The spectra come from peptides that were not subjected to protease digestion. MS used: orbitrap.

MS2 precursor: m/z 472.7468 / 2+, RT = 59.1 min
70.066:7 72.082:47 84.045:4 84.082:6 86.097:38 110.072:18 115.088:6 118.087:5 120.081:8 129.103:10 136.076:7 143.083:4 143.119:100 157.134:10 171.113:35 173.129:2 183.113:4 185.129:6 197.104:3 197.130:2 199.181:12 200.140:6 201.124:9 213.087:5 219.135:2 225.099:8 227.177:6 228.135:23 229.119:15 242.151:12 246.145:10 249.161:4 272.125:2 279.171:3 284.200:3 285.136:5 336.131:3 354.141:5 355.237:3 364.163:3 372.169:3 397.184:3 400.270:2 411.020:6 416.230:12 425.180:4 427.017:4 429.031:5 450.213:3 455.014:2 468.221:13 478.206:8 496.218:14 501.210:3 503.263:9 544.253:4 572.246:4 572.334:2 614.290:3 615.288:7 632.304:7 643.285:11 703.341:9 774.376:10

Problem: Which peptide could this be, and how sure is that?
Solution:
  AVAAESHFL - near certain, 99%

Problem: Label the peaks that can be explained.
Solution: 72.08 [immonium V]; 84.05 [immonium E-H2O]; 86.10 [immonium L/I]; 110.07 [immonium H]; 115.09 [internal-AA-CO]; 120.08 [immonium F]; 143.08 [internal-AA]; 143.12 [a2+]; 171.11 [b2+]; 197.10 [internal-SH-CO]; 225.10 [internal-SH]; 242.15 [b3+]; 272.13 [internal-AAE]; 279.17 [y2+]; 285.14 [internal-HF]; 336.13 [internal-ESH-H2O]; 354.14 [internal-ESH]; 372.17 [internal-SHF]; 416.23 [y3+]; 425.18 [internal-AESH]; 501.21 [internal-ESHF]; 503.26 [y4+]; 614.29 [y5-H2O+]; 632.30 [y5+]; 703.34 [y6+]; 774.38 [y7+]

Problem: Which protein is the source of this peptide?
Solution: Small ribosomal subunit protein bS1m (MRPS28, Q9Y2Q9), residues 9 to 17.

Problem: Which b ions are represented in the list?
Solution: b2 and b3.